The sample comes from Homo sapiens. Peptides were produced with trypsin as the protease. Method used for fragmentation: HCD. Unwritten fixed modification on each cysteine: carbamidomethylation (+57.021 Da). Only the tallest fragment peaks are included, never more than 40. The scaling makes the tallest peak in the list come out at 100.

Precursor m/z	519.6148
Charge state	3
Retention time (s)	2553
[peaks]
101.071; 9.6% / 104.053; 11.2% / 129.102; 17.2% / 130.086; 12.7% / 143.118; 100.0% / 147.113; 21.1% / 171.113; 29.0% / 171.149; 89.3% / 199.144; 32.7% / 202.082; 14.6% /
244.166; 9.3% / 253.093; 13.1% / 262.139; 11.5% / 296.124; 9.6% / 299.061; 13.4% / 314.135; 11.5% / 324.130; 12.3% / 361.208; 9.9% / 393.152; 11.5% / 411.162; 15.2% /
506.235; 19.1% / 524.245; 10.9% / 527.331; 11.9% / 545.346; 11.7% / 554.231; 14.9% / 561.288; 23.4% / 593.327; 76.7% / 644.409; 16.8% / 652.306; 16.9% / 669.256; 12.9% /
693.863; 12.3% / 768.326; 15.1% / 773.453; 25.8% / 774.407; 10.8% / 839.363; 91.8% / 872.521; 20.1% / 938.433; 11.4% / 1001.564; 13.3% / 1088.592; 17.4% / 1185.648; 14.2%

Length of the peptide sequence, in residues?
Its length is 14 residues.

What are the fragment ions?
143.118 is a2; 593.327 is y10 2+; 171.113 is b2; 773.453 is y6; 147.113 is y1; 872.521 is y7; 1088.592 is y9; 129.102 is y1-H2O; 644.409 is y5; 202.082 is int SN; 1185.648 is y10; 1001.564 is y8; 130.086 is y1-NH3; 693.863 is y12 2+; 527.331 is y4-H2O; 545.346 is y4; 314.135 is int PSE; 296.124 is int PSE-H2O

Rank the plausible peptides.
- GLSNPSEVEVLREK [firm, 99%]

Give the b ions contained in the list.
b2.

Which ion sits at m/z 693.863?
The ion at m/z 693.863 is y12 2+, corresponding to the last 12 residues (SNPSEVEVLREK), charge 2+.

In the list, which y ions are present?
y1, y4, y5, y6, y7, y8, y9, y10 and y12.

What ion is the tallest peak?
That's a2 at m/z 143.118, in other words the first 2 residues (GL), charge 1+, minus CO.